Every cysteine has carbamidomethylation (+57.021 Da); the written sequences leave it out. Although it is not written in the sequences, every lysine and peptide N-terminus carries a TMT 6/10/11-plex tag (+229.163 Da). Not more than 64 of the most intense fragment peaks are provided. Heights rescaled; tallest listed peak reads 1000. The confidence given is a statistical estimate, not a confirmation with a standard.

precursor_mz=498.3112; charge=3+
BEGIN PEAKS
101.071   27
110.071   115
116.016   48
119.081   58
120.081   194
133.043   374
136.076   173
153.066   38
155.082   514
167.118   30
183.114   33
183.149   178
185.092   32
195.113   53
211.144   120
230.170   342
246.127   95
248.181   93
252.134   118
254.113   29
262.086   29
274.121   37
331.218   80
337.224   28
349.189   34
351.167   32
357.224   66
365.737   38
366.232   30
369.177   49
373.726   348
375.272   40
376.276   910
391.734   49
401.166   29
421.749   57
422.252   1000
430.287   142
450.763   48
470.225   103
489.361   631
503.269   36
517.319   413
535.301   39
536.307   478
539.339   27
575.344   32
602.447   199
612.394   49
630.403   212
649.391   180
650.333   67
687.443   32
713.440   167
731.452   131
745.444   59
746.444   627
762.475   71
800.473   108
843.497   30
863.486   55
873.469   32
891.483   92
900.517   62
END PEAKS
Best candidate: TVSLTCLIK
Reliability: tentative, 50%
Not ruled out: TVSITCLIK - tentative, 50%
Matched peaks under the best match: C(cam) immonium 133.04, tag ion 230.17, b1 331.22, y1 376.28, b2 430.29, y2 489.36, b3 517.32, y3 602.45, b4-H2O 612.39, b4 630.40, b5-H2O 713.44, b5 731.45, y4-NH3 745.44, y4 762.48, a6 863.49, b6-H2O 873.47, b6 891.48

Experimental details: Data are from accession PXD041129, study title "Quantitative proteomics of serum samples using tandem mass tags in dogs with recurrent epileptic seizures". Species: Canis lupus. Sample details: material: serum. The proteins were cleaved with trypsin. Data acquired on Q Exactive.